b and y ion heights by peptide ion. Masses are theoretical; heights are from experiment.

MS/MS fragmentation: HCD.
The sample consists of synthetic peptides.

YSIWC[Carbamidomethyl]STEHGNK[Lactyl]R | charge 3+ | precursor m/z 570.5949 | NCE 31
175.119  999 [y1]
251.103  227 [b2]
342.183  116 [y5++]
375.235  241 [y2]
457.228  91 [y7++]
500.744  62 [y8++]
546.299  184 [y4]
673.799  7 [y10++]
683.358  187 [y5]
812.401  99 [y6]
913.449  29 [y7]
1000.481  209 [y8]

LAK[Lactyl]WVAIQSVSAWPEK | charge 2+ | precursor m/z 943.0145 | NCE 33
147.113  99 [y1]
185.128  108 [b2]
276.155  90 [y2]
373.208  862 [y3]
385.245  999 [b3]
559.287  292 [y4]
571.324  197 [b4]
628.356  59 [b11++]
630.325  85 [y5]
670.392  138 [b5]
717.357  213 [y6]
741.429  141 [b6]
816.425  57 [y7]
854.513  42 [b7]
903.457  183 [y8]
1031.516  218 [y9]
1069.604  111 [b9]
1144.600  188 [y10]
1215.637  450 [y11]
1314.705  287 [y12]
1500.785  178 [y13]

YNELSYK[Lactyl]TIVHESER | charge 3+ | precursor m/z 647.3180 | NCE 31
175.119  604 [y1]
278.114  903 [b2]
329.151  84 [y5++]
378.685  61 [y6++]
391.194  347 [y3]
407.156  465 [b3]
435.227  69 [y7++]
485.751  97 [y8++]
520.236  312 [y4]
520.240  312 [b4]
585.809  367 [y9++]
592.795  60 [b9++]
657.295  761 [y5]
667.341  445 [y10++]
710.857  680 [y11++]
710.859  680 [b11++]
756.363  999 [y6]
767.399  467 [y12++]
831.920  160 [y13++]
869.448  482 [y7]
888.942  40 [y14++]
970.495  863 [y8]
1071.499  138 [b8]
1170.611  226 [y9]
1420.707  81 [y11]
1420.711  81 [b11]

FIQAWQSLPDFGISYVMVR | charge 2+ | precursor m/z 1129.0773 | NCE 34
175.119  232 [y1]
261.160  130 [b2]
389.218  334 [b3]
405.228  86 [y3]
460.255  173 [b4]
504.296  52 [y4]
646.335  74 [b5]
754.392  132 [y6]
924.497  102 [y8]
1071.562  381 [b9]
1071.566  381 [y9]
1186.589  68 [b10]
1186.593  68 [y10]
1283.645  999 [y11]
1396.729  119 [y12]
1483.761  330 [y13]
1611.820  130 [y14]
1797.899  88 [y15]
1868.936  42 [y16]

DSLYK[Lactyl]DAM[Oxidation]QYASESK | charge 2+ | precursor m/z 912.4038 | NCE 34
147.113  999 [y1]
203.066  210 [b2]
234.145  368 [y2]
316.150  565 [b3]
521.257  270 [y5]
684.320  342 [y6]
959.414  293 [y8]
1012.429  426 [b8]
1030.451  315 [y9]
1145.478  479 [y10]
1345.594  299 [y11]

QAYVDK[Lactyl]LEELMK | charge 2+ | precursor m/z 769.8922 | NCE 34
147.113  351 [y1]
200.103  397 [b2]
278.153  349 [y2]
363.166  427 [b3]
391.237  250 [y3]
462.235  30 [b4]
481.765  17 [y7++]
520.280  306 [y4]
539.278  27 [y8++]
577.262  24 [b5]
631.319  68 [b10++]
649.323  376 [y5]
762.407  494 [y6]
777.378  20 [b6]
962.523  415 [y7]
1077.550  999 [y8]
1148.547  17 [b9]
1176.618  472 [y9]
1339.681  421 [y10]
1392.672  18 [b11]
1410.719  67 [y11]

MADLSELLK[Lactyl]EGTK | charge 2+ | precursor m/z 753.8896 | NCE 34
147.113  90 [y1]
203.085  250 [b2]
248.160  49 [y2]
305.182  209 [y3]
318.112  999 [b3]
431.196  46 [b4]
434.225  339 [y4]
495.279  18 [y8++]
518.228  31 [b5]
630.313  26 [b11++]
634.341  454 [y5]
647.271  33 [b6]
688.369  30 [y12++]
747.425  409 [y6]
760.355  32 [b7]
860.509  345 [y7]
989.551  316 [y8]
1076.583  794 [y9]
1189.667  170 [y10]
1304.694  257 [y11]
1375.731  112 [y12]

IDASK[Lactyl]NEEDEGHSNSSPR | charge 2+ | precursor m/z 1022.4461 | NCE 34
175.119  999 [y1]
229.118  204 [b2]
272.172  191 [y2]
959.432  248 [b8]
970.434  246 [y9]

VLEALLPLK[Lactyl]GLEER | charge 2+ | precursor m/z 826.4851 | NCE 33
175.119  33 [y1]
213.160  109 [b2]
304.162  38 [y2]
342.202  63 [b3]
413.239  129 [b4]
433.204  9 [y3]
458.759  4 [y7++]
507.285  62 [y8++]
526.324  84 [b5]
546.288  7 [y4]
563.827  13 [y9++]
603.310  94 [y5]
639.408  11 [b6]
736.460  2 [b7]
803.426  37 [y6]
916.510  27 [y7]
1013.563  999 [y8]
1126.647  246 [y9]
1239.731  96 [y10]
1310.768  70 [y11]
1439.810  52 [y12]
1552.895  2 [y13]

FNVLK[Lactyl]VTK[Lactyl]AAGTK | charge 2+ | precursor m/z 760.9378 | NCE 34
147.113  163 [y1]
248.160  45 [y2]
262.119  999 [b2]
305.182  103 [y3]
361.187  366 [b3]
376.219  165 [y4]
447.256  178 [y5]
474.271  47 [b4]
524.306  41 [y9++]
580.848  27 [y10++]
647.372  178 [y6]
674.387  42 [b5]
748.420  470 [y7]
847.488  581 [y8]
1047.604  472 [y9]
1160.688  389 [y10]
1259.757  53 [y11]

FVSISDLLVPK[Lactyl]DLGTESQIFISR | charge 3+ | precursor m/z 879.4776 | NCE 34
175.119  147 [y1]
247.144  224 [b2]
262.151  402 [y2]
334.176  137 [b3]
375.235  231 [y3]
447.260  37 [b4]
522.303  538 [y4]
534.292  30 [b5]
635.388  234 [y5]
649.319  107 [b6]
762.403  124 [b7]
763.446  147 [y6]
783.412  26 [y13++]
831.938  683 [y14++]
850.478  560 [y7]
875.487  88 [b8]
881.473  41 [y15++]
974.556  48 [b9]
979.521  394 [y8]
1080.568  335 [y9]
1137.590  999 [y10]
1250.674  385 [y11]
1365.701  627 [y12]
1565.817  99 [y13]
1662.870  337 [y14]
1761.938  11 [y15]

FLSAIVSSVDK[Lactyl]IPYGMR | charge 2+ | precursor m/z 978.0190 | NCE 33
175.119  648 [y1]
261.160  182 [b2]
348.192  161 [b3]
419.229  236 [b4]
623.297  845 [y5]
936.497  288 [y7]
1051.524  352 [y8]
1150.593  205 [y9]
1237.625  406 [y10]
1324.657  999 [y11]
1423.725  684 [y12]
1536.809  171 [y13]